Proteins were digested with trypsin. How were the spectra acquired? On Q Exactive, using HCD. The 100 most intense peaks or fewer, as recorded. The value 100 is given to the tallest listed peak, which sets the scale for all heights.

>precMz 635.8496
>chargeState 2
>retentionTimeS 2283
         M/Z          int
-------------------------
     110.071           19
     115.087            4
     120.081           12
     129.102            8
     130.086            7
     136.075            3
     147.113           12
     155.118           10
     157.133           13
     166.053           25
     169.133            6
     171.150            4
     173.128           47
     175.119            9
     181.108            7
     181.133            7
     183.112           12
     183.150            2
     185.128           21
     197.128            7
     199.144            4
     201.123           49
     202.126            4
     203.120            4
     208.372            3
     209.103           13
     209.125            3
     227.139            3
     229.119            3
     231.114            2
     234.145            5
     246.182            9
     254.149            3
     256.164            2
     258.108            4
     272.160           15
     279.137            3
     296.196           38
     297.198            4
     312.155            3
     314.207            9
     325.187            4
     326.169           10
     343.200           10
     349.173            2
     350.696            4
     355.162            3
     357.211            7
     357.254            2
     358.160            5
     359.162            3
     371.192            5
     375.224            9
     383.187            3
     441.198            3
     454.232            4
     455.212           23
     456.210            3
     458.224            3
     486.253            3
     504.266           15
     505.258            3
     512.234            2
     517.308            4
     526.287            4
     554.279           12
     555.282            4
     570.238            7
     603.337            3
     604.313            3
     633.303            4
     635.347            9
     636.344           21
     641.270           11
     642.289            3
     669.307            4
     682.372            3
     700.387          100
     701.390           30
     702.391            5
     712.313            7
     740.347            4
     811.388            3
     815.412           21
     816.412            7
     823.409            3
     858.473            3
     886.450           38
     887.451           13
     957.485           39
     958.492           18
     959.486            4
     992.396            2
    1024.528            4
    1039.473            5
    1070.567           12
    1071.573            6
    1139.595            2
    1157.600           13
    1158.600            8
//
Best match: ISLAADPVEEVK, probability 99%
Modified residues: none
Elemental formula: C56H95N13O20
Theoretical neutral mass: 1269.6816 Da
Precursor error: +2.4 ppm
Matched intensity: 72%
Bonds covered: 11 of 11
Neutral mass: 1269.685 Da
Order not shown by the fragments: none
Peak identities: 147.113 -> y_1, 246.182 -> y_2, 375.224 -> y_3, 504.266 -> y_4, 603.337 -> y_5, 700.387 -> y_6, 350.696 -> y_6 2+, 815.412 -> y_7, 886.450 -> y_8, 957.485 -> y_9, 1070.567 -> y_10, 1157.600 -> y_11, 201.123 -> b_2, 314.207 -> b_3, 129.102 -> y_1-H2O, 130.086 -> y_1-NH3, 357.211 -> y_3-H2O, 486.253 -> y_4-H2O, 682.372 -> y_6-H2O, 1139.595 -> y_11-H2O, 183.112 -> b_2-H2O, 296.196 -> b_3-H2O, 173.128 -> a_2, 157.133 -> int LA-CO, 169.133 -> int PV-CO, 185.128 -> int LA, 197.128 -> int PV, 229.119 -> int VE, 254.149 -> int SLA-H2O, 256.164 -> int LAA, 258.108 -> int AAD, 272.160 -> int SLA, 312.155 -> int DPV, 326.169 -> int PVE, 343.200 -> int SLAA, 355.162 -> int AADP, 358.160 -> int VEE, 371.192 -> int LAAD, 441.198 -> int DPVE, 455.212 -> int PVEE, 554.279 -> int PVEEV, 202.126 -> b_2 iso1, 297.198 -> b_3-H2O iso1, 555.282 -> int PVEEV iso1, 701.390 -> y_6 iso1, 702.391 -> y_6 iso2, 816.412 -> y_7 iso1, 887.451 -> y_8 iso1, 958.492 -> y_9 iso1, 1071.573 -> y_10 iso1, 1158.600 -> y_11 iso1